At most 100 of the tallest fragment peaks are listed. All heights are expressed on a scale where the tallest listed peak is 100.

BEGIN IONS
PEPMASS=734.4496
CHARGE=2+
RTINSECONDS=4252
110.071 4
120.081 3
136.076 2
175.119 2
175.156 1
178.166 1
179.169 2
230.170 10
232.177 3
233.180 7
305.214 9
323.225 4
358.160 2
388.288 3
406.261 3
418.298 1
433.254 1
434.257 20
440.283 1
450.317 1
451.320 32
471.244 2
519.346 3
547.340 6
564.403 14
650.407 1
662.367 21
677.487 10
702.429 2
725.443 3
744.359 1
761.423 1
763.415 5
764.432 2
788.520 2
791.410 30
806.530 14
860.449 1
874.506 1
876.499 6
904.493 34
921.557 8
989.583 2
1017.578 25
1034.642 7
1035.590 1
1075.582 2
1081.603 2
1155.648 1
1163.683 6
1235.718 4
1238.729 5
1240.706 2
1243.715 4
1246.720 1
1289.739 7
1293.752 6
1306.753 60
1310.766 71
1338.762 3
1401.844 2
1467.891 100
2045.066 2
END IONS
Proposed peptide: [+304.2071]-ELDELLK[+304.2071]
Confidence: possible
Alternative assignments: [+304.2071]-EIDELIK[+304.2071] - unlikely; [+304.2071]-ELDEIIK[+304.2071] - unlikely
Peak annotations (top candidate): 305.214 intact tag, 358.160 internal LDE, 406.261 a1, 434.257 b1, 451.320 y1, 471.244 internal LDEL, 519.346 a2, 547.340 b2, 564.403 y2, 662.367 b3, 677.487 y3, 725.443 precursor-H2O++, 763.415 a4, 788.520 y4-H2O, 791.410 b4, 806.530 y4, 876.499 a5, 904.493 b5, 921.557 y5, 989.583 a6, 1017.578 b6, 1034.642 y6, 1467.891 precursor

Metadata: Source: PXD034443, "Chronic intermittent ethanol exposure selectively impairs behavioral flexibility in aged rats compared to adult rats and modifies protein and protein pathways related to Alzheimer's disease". The biological source of the sample is Rattus norvegicus. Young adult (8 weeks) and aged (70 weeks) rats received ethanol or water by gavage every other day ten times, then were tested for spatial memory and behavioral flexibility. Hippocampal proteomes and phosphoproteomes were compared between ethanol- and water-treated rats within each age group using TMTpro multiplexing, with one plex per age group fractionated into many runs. The sample: material: hippocampus; time: aged (70 weeks old at start); tmt mix: ethanol gavage and water gavage rats; fraction: 20. Proteolytic enzyme: trypsin. Data acquired on Q Exactive HF.